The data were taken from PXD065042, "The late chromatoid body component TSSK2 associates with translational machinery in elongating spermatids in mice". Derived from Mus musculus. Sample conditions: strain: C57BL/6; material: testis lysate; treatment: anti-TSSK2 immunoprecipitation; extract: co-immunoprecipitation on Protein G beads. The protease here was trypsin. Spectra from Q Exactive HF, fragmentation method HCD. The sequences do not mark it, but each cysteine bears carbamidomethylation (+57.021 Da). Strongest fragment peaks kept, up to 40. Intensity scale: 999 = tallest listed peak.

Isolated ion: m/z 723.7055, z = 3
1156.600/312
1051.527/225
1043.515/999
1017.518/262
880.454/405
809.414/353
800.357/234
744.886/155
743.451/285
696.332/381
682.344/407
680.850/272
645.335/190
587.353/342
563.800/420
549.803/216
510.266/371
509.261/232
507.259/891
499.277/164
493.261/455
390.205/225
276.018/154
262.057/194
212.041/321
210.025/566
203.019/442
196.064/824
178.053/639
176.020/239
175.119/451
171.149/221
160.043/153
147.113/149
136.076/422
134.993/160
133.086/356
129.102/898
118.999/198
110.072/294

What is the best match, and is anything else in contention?
1. KRHEMPPHIYAIADTAYR (very high, 99%)

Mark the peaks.
y1 175.119, y4 510.266, y6 696.332, y7 809.414, y8 880.454, y9 1043.515, y10 1156.600, b5 682.344, b6²⁺ 390.205, b8²⁺ 507.259, b9²⁺ 563.800, b10²⁺ 645.335, b11²⁺ 680.850, immonium H 110.072, immonium Y 136.076